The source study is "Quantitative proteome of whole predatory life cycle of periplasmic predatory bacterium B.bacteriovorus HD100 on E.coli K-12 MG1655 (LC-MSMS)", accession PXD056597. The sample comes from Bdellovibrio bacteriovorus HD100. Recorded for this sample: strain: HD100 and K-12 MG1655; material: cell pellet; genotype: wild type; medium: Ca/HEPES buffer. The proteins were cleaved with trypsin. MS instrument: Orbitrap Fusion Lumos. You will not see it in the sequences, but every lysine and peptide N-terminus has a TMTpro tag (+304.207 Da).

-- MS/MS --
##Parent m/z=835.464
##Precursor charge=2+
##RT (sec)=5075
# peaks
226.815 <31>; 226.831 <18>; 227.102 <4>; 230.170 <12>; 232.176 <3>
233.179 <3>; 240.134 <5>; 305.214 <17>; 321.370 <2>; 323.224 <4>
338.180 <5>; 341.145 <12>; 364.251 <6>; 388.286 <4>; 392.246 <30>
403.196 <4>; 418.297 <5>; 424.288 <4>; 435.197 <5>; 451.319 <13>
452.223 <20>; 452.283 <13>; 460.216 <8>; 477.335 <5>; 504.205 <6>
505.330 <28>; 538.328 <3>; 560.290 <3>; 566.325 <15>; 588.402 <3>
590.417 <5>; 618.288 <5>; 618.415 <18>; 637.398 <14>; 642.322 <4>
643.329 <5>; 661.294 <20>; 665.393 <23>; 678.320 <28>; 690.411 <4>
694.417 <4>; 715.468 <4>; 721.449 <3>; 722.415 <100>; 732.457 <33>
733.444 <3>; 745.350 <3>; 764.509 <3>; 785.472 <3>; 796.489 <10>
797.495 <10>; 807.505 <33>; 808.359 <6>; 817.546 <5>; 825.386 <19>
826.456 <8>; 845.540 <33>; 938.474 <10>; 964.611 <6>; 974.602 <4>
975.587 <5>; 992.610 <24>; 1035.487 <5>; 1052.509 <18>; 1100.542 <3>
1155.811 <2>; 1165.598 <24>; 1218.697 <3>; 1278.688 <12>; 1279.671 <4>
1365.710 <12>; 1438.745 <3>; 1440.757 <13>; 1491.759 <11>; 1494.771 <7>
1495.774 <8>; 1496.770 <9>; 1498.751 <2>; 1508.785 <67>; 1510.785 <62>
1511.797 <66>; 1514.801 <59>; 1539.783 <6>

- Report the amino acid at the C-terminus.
  Arginine, R.

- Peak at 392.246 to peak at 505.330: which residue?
  gap=113.084; residue=leucine or isoleucine (L/I); residue mass=113.084

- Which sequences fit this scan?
  SIINLFPENYR (0.99)

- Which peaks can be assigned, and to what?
  305.214 = intact tag, 338.180 = y2+, 341.145 = int PEN, 364.251 = a1+, 392.246 = b1+, 435.197 = y3-NH3+, 452.223 = y3+, 477.335 = a2+, 504.205 = int PENY, 505.330 = b2+, 590.417 = a3+, 618.415 = b3+, 661.294 = y5-NH3+, 678.320 = y5+, 732.457 = b4+, 808.359 = y6-NH3+, 817.546 = a5+, 825.386 = y6+, 826.456 = prec-H2O++, 845.540 = b5+, 938.474 = y7+, 964.611 = a6+, 974.602 = b6-H2O+, 975.587 = b6-NH3+, 992.610 = b6+, 1035.487 = y8-NH3+, 1052.509 = y8+, 1165.598 = y9+, 1218.697 = b8+, 1278.688 = y10+

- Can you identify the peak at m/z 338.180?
  mz=338.180; ion=y2+; description=the last 2 residues (YR), charge 1+

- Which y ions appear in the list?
  y2, y3, y5, y6, y7, y8, y9 and y10.